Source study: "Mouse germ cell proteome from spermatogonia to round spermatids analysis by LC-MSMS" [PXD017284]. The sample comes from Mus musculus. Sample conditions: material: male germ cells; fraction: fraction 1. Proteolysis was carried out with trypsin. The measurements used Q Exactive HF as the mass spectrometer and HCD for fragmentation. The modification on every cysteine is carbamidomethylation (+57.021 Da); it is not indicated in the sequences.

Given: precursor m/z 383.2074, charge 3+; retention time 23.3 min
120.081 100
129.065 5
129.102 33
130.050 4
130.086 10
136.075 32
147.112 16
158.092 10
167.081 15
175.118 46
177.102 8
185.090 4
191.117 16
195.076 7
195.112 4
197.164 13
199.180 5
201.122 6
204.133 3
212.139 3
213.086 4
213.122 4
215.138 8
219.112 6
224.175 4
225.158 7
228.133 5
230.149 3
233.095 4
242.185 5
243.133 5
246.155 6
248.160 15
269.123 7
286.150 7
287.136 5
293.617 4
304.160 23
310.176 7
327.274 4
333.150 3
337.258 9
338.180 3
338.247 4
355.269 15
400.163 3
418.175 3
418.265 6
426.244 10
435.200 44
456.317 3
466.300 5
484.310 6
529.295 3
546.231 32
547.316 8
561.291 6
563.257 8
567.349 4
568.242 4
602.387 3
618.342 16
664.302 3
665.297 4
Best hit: KLIETQMER
P(correct): 0.99
Calculated mass: 1146.6067 Da; Error: -5.5 ppm; Explained intensity: 36%; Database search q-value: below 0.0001; Taxon: Mus musculus
Peak labels: 158.092: y1-17, 175.118: y1, 224.175: b2-18, 225.158: b2-17, 242.185: b2, 286.150: y2-18, 287.136: y2-17, 304.160: y2, 327.274: a3, 337.258: b3-18, 355.269: b3, 418.175: y3-17, 435.200: y3, 456.317: a4, 466.300: b4-18, 484.310: b4, 546.231: y4-17, 563.257: y4, 567.349: b5-18, 664.302: y5